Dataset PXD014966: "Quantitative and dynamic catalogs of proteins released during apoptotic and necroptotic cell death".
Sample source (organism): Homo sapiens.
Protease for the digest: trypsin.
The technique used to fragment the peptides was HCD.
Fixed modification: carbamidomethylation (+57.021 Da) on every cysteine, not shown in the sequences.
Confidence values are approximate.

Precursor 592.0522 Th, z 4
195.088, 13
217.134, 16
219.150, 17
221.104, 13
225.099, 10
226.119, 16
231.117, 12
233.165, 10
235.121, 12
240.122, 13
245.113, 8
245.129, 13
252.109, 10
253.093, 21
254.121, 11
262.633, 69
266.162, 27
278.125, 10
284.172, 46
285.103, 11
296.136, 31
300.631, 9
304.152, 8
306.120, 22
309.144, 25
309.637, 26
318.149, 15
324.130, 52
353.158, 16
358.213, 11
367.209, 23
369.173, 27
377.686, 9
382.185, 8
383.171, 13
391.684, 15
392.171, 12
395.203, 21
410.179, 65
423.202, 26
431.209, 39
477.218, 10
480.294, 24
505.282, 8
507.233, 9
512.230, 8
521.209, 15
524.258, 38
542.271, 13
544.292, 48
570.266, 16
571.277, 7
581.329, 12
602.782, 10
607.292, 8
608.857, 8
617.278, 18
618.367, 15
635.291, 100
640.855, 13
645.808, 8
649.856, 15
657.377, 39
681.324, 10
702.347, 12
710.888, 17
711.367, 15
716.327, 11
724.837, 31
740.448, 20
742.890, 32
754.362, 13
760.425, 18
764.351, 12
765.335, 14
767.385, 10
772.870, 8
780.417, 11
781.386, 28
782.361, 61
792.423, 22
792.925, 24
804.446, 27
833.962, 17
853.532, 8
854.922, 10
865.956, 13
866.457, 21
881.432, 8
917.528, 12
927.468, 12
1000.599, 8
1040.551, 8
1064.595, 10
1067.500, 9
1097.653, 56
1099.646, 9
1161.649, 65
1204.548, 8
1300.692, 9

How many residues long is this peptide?
It contains 21 residues.

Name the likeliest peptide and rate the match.
- TGHGGPQFVADHPFLFLIM[Oxidation]HK (99%)

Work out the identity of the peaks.
* 284.172 = y2 +HK
* 431.209 = y3 +M[Oxidation]
* 544.292 = y4 +I
* 657.377 = y5 +L
* 804.446 = y6 +F
* 917.528 = y7 +L
* 1064.595 = y8 +F
* 1161.649 = y9 +P
* 581.329 = y9 2+
* 649.856 = y10 2+ +H
* 742.890 = y12 2+ +AD
* 792.423 = y13 2+ +V
* 865.956 = y14 2+ +F
* 296.136 = b3 +TGH
* 353.158 = b4 +G
* 410.179 = b5 +G
* 507.233 = b6 +P
* 254.121 = b6 2+
* 635.291 = b7 +Q
* 318.149 = b7 2+
* 782.361 = b8 +F
* 391.684 = b8 2+
* 881.432 = b9 +V
* 1067.500 = b11 +AD
* 1204.548 = b12 +H
* 602.782 = b12 2+
* 724.837 = b14 2+ +PF
* 781.386 = b15 2+ +L
* 854.922 = b16 2+ +F
* 266.162 = y2-H2O
* 367.209 = y3-CH4SO
* 480.294 = y4-CH4SO
* 740.448 = y6-CH4SO
* 853.532 = y7-CH4SO
* 1000.599 = y8-CH4SO
* 1097.653 = y9-CH4SO
* 710.888 = y12-CH4SO 2+
* 760.425 = y13-CH4SO 2+
* 833.962 = y14-CH4SO 2+
* 278.125 = b3-H2O
* 392.171 = b5-H2O
* 245.113 = b6-H2O 2+
* 617.278 = b7-H2O
* 309.144 = b7-H2O 2+
* 309.637 = b7-NH3 2+
* 764.351 = b8-H2O
* 765.335 = b8-NH3
* 383.171 = b8-NH3 2+
* 716.327 = b14-NH3 2+
* 772.870 = b15-NH3 2+
* 382.185 = a5
* 607.292 = a7
* 754.362 = a8
* 195.088 = int GH
* 217.134 = int PF-CO
* 225.099 = int DH-CO
* 226.119 = int PQ
* 235.121 = int HP
* 245.129 = int PF
* 252.109 = int GHG
* 253.093 = int DH
* 285.103 = int M[Oxidation]H
* 324.130 = int ADH
* 358.213 = int PFL
* 423.202 = int VADH
* 505.282 = int PFLF
* 618.367 = int PFLFL
* 792.925 = y13 2+ 13C
* 866.457 = y14 2+ 13C